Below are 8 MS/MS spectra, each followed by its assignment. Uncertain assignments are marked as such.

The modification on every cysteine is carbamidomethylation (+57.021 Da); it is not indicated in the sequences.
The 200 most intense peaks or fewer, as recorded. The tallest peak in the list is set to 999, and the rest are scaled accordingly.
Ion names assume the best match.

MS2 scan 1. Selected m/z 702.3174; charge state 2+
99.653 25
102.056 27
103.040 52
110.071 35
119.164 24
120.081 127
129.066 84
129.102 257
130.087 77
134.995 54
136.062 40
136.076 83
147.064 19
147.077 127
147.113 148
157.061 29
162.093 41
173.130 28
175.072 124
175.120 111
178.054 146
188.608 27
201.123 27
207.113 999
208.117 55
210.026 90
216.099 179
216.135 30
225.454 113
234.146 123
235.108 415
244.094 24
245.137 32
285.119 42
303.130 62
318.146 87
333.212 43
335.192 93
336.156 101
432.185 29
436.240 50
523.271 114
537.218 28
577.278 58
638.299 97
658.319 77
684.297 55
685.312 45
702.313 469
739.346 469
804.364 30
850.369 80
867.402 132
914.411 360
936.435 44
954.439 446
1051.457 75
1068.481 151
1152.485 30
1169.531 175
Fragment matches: y1 = 147.113, y2 = 234.146, y3 = 335.192, y4 = 436.240, y5 = 523.271, y6 = 638.299, y7 = 739.346, y8 = 867.402, y9 = 954.439, y10 = 1068.481, y11 = 1169.531, b2 = 235.108, b3 = 336.156, y1-H2O = 129.102, y1-NH3 = 130.087, y2-H2O = 216.135, y9-H2O = 936.435, y10-NH3 = 1051.457, b3-H2O = 318.146, b4-H2O = 432.185, b11-H2O = 1152.485, a2 = 207.113, internal TN = 216.099, internal TNS-H2O = 285.119, internal TNS = 303.130, imm F = 120.081, a2 13C = 208.117
Interpretation: SFTNSQTDSTTSK
Probability: 99%
Next best: none
PTMs: none; Theoretical neutral mass: 1402.6212 Da; Share of listed intensity explained: 64%; Backbone bonds with an ion: 11 of 12

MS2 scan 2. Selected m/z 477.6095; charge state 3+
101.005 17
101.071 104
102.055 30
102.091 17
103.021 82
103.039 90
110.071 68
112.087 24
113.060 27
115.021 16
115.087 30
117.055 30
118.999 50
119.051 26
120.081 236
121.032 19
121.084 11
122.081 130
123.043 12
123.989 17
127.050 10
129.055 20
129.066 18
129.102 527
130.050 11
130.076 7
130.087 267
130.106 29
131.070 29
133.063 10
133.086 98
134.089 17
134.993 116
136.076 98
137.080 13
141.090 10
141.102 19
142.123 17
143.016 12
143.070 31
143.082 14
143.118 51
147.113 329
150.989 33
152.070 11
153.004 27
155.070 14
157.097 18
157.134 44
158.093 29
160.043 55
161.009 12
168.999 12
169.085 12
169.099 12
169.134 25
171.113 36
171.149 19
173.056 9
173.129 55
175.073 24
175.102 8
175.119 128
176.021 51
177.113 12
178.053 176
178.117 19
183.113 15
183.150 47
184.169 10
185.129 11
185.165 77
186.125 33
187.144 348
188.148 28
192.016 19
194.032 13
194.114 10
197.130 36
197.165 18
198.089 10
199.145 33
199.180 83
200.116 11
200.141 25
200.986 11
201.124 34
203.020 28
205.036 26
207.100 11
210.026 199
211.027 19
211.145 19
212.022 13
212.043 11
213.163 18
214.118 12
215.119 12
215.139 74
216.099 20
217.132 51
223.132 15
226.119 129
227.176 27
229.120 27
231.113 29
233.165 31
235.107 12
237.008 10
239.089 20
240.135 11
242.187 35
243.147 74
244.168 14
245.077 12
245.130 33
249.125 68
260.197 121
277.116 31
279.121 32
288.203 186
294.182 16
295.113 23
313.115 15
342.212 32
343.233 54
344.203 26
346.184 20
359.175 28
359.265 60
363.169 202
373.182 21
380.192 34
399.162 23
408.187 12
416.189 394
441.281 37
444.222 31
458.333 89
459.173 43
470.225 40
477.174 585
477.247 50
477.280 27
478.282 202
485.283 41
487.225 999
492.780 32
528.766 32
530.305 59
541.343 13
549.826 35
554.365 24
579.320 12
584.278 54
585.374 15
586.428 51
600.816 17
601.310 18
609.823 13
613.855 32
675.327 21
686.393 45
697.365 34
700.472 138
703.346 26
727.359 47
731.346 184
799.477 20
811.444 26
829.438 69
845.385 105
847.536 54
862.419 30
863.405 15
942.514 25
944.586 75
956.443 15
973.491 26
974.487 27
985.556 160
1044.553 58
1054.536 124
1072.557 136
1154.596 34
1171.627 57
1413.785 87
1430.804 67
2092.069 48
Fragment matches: y1 = 147.113, y2 = 260.197, y3 = 359.265, y8 = 944.586, b2 = 216.099, b4 = 487.225, b7++ = 416.189, b9 = 1072.557, b10 = 1171.627, y1-H2O = 129.102, y1-NH3 = 130.087, y2-H2O = 242.187, b2-H2O = 198.089, b3-H2O = 313.115, b9-H2O = 1054.536, b10-NH3 = 1154.596, internal TDR = 373.182, imm R-NH3 = 112.087
Interpretation: NTDRLCAIKVLK
Probability: 90%
Next best: none
PTMs: only the fixed ones; Theoretical neutral mass: 1429.8075 Da; Share of listed intensity explained: 29%; Backbone bonds with an ion: 6 of 11

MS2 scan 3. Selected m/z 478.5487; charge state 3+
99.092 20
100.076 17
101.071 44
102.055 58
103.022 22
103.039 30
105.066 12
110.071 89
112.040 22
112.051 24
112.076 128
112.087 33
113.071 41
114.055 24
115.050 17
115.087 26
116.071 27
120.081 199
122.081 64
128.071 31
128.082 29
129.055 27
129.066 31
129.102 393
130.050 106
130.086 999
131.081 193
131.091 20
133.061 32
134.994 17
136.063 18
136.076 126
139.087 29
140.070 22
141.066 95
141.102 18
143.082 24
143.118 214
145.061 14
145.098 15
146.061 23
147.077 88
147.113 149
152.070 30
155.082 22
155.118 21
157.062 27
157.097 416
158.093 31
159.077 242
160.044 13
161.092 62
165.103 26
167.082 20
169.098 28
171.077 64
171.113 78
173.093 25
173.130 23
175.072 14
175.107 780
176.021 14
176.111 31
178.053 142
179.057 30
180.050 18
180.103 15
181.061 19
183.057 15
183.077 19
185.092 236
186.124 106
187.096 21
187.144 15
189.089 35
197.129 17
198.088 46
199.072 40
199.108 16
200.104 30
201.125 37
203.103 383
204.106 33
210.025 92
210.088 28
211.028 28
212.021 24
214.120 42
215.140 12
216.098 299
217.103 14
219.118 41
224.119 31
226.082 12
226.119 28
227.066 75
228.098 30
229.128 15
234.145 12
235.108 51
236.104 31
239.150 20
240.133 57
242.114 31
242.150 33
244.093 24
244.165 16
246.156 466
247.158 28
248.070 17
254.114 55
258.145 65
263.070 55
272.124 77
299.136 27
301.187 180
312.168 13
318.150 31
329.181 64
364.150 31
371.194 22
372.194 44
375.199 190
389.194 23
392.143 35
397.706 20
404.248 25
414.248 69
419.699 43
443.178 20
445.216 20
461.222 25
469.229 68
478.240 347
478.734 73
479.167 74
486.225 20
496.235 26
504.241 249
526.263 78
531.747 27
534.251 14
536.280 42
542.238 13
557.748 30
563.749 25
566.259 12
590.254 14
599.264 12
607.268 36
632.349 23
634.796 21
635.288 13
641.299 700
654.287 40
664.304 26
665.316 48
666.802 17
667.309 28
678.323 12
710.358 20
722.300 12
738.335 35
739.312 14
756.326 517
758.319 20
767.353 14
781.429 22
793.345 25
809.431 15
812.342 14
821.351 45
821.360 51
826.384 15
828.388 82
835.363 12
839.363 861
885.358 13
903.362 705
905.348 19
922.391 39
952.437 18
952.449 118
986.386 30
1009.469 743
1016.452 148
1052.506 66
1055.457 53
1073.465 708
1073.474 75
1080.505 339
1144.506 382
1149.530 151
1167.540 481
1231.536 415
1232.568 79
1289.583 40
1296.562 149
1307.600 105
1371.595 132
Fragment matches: y1 = 147.113, y2++ = 131.081, y4 = 504.241, y10++ = 496.235, y11++ = 531.747, b2 = 244.093, b8 = 756.326, y1-H2O = 129.102, y1-NH3 = 130.086, y4-H2O = 486.225, b2-H2O = 226.082, b2-NH3 = 227.066, b8-NH3 = 739.312, a2 = 216.098, imm Q = 101.071, y1-NH3 13C = 131.091, a2 13C = 217.103
Interpretation: DQQAAAGNSSQDNK
Probability: 75%
Next best: none

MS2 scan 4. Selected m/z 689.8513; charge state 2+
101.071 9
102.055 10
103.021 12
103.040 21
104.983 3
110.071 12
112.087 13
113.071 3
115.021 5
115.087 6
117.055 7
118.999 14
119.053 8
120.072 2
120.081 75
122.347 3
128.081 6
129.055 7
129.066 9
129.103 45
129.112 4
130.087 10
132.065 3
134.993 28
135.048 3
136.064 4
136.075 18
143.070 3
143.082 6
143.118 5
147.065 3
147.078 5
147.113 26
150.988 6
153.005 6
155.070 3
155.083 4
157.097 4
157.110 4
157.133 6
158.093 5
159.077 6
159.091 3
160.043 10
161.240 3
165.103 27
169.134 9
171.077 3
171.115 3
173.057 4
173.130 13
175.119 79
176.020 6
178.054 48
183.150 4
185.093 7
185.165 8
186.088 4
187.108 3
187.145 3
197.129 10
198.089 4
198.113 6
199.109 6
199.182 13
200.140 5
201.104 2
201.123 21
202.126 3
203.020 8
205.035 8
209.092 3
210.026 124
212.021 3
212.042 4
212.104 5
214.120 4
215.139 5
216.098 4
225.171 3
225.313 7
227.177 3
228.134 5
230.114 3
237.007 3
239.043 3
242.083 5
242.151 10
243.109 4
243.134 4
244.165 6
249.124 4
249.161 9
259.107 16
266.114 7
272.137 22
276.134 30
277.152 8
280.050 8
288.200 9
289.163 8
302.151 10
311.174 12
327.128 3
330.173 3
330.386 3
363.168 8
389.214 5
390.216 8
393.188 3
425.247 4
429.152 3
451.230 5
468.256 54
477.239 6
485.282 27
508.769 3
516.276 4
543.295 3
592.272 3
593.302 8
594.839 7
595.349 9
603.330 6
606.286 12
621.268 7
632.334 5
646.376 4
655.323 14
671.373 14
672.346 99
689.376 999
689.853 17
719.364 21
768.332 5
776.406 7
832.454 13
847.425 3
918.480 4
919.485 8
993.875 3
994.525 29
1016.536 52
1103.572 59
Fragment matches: y1 = 175.119, y4 = 477.239, y5 = 606.286, y6 = 719.364, y7 = 832.454, y8 = 919.485, y9 = 1016.536, y9++ = 508.769, y10 = 1103.572, b2 = 276.134, b3 = 363.168, y1-H2O = 157.110, y1-NH3 = 158.093, b2-NH3 = 259.107, parent++ = 689.853, imm Q = 101.071, imm E = 102.055, imm R-NH3 = 112.087, imm F = 120.081, imm R = 129.112
Interpretation: FQSPSLLEQSSR
Probability: 99%
Next best: none
PTMs: none; Theoretical neutral mass: 1377.6888 Da; Share of listed intensity explained: 17%; Backbone bonds with an ion: 8 of 11

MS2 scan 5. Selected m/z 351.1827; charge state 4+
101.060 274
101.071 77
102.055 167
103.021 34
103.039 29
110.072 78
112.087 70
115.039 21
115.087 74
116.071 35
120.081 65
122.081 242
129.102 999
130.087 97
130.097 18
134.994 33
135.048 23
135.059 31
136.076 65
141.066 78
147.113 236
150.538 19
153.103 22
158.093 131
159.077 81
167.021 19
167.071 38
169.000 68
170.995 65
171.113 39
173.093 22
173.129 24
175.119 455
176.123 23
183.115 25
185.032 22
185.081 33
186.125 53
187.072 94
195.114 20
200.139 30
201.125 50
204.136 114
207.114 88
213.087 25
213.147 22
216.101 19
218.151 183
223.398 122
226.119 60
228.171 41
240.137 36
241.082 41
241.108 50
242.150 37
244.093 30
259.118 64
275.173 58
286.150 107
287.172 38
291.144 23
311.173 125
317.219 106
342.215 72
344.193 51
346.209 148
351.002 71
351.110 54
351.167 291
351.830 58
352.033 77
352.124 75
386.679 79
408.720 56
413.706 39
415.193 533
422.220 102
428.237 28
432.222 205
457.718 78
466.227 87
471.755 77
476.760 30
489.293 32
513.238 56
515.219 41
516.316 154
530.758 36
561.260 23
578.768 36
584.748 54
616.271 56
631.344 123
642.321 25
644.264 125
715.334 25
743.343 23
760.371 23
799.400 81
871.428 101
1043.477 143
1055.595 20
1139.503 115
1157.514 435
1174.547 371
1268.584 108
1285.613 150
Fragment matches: y1 = 175.119, y3 = 432.222, y6++ = 408.720, y8++ = 530.758, y9 = 1174.547, b2 = 228.171, b3 = 342.215, b7 = 871.428, b7+++ = 291.144, y1-NH3 = 158.093, y2-H2O = 286.150, y3-NH3 = 415.193, y5-H2O = 642.321, y6-NH3 = 799.400, y7-NH3++ = 457.718, y8-NH3 = 1043.477, y9-NH3 = 1157.514, y9-H2O++ = 578.768, y10-NH3 = 1285.613, internal NEDR = 515.219, imm Q = 101.071, imm E = 102.055, imm R-NH3 = 112.087, y1 13C = 176.123
Interpretation: VKNEDREVQER
Probability: 99%
Next best: none
PTMs: none; Theoretical neutral mass: 1400.7008 Da; Share of listed intensity explained: 34%; Backbone bonds with an ion: 6 of 10

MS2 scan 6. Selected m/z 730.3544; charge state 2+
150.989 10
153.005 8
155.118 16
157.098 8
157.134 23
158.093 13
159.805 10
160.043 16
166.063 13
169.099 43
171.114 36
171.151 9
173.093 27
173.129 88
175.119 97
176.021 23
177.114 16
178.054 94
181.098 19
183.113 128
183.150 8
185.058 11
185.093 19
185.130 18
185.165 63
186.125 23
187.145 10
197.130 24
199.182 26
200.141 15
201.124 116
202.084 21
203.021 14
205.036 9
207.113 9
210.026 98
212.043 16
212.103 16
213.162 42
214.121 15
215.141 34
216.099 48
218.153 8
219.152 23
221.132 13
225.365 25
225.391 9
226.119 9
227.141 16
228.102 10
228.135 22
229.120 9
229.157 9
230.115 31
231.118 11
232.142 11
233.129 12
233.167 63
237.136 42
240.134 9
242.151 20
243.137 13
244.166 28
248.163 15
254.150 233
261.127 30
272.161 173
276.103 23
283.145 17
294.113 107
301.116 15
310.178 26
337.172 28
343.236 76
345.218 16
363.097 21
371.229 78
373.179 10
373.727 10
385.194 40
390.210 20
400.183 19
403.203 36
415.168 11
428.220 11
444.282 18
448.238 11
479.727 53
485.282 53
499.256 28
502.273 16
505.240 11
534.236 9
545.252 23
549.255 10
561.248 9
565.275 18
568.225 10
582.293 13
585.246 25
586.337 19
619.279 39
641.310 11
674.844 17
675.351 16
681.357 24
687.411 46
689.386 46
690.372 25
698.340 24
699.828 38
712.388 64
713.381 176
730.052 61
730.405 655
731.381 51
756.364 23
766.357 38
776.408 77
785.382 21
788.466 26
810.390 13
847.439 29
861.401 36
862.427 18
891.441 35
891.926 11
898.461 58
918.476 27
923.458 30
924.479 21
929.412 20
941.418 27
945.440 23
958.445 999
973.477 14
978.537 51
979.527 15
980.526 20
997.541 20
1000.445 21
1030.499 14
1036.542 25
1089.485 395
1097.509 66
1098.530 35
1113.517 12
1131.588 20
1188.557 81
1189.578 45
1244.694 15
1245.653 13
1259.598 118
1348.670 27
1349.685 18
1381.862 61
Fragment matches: y1 = 175.119, y4 = 585.246, y6 = 861.401, y7 = 958.445, y7++ = 479.727, y8 = 1089.485, y8++ = 545.252, y9 = 1188.557, y10 = 1259.598, b2 = 201.124, b3 = 272.161, b4 = 371.229, b5 = 502.273, y1-NH3 = 158.093, y4-NH3 = 568.225, y7-NH3 = 941.418, b2-H2O = 183.113, b3-H2O = 254.150, a2 = 173.129, a3 = 244.166, a4 = 343.236, internal AV = 171.114, internal TA = 173.093, internal VM = 231.118, internal TAVM = 403.203, internal PYLC = 534.236
Interpretation: VTAVMPYLCYSR
Probability: 99%
Next best: none
PTMs: only the fixed ones; Theoretical neutral mass: 1458.6999 Da; Share of listed intensity explained: 42%; Backbone bonds with an ion: 7 of 11

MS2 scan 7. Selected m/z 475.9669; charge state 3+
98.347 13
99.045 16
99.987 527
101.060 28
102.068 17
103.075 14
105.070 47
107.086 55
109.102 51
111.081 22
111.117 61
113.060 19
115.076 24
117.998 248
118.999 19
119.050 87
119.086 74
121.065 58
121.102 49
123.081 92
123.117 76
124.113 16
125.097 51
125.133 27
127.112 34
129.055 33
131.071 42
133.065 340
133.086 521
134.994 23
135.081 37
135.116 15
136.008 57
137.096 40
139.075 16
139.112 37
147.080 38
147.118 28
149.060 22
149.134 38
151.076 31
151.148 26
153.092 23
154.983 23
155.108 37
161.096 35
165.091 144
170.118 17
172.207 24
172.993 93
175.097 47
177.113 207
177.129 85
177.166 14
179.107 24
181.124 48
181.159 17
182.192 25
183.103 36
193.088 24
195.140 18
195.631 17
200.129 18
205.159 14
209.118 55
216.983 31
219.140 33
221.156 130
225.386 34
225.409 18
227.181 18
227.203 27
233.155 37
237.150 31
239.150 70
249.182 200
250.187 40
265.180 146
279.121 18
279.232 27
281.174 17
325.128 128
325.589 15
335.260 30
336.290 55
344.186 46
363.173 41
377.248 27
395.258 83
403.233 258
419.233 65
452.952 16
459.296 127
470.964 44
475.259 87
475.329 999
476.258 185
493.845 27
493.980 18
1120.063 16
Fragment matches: y3 = 403.233
Interpretation: TLNIKLLARDLR
Probability: 60%
Next best: none

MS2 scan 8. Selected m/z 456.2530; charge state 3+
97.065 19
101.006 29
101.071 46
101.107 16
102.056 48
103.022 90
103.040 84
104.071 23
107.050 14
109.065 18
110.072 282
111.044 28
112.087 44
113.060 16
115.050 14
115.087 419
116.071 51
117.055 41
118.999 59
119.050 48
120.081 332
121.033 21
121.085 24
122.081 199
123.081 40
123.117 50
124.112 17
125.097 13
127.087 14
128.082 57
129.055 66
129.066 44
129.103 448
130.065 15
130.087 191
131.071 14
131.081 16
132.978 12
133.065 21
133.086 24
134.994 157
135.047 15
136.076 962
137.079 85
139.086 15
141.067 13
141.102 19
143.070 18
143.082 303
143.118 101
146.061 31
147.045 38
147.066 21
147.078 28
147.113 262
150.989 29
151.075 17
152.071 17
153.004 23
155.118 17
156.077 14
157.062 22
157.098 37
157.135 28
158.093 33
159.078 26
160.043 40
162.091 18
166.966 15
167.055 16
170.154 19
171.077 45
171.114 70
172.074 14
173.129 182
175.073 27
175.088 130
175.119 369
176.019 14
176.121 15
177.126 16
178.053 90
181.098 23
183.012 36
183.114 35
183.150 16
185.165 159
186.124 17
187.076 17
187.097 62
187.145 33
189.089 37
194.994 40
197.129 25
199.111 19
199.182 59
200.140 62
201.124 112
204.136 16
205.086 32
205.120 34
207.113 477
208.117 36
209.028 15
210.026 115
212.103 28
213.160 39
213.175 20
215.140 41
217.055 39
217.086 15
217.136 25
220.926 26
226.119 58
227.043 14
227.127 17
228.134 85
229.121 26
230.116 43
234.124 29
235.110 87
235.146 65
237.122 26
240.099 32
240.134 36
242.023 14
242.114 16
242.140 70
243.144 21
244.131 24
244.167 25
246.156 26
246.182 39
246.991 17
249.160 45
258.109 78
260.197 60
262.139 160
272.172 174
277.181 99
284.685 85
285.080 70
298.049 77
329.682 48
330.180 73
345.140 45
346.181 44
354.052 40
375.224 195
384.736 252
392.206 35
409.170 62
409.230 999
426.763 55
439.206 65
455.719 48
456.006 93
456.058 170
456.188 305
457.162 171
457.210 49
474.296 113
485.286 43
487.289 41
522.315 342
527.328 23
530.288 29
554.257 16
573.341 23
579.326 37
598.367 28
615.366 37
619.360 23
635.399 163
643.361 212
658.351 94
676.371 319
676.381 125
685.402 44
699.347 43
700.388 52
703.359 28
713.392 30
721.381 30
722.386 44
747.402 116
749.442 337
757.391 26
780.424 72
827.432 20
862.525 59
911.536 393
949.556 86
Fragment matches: y1 = 175.119, y3 = 409.230, y3++ = 205.120, y4 = 522.315, y5 = 635.399, y6 = 749.442, y6++ = 375.224, y7 = 862.525, y8 = 949.556, b2 = 143.082, b3 = 230.116, y1-NH3 = 158.093, y3-NH3 = 392.206, b3-H2O = 212.103, b9-H2O = 827.432, a2 = 115.087, imm H = 110.072, imm R-NH3 = 112.087, y1 13C = 176.121
Interpretation: AASSTSLNILPHR
Probability: 99%
Next best: none
PTMs: none; Theoretical neutral mass: 1365.7365 Da; Share of listed intensity explained: 24%; Backbone bonds with an ion: 9 of 12

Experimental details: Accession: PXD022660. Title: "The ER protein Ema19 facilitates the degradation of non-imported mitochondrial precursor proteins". The study's record names Chlamydomonas reinhardtii and Saccharomyces cerevisiae. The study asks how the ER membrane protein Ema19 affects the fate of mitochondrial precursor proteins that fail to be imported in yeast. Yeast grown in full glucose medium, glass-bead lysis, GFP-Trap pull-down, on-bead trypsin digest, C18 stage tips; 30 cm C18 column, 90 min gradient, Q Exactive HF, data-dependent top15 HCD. Digestion protease: trypsin. The instrument used was Q Exactive HF. These are deconvoluted peaks, so an ion of higher charge, the precursor included, can appear at its 1+ m/z.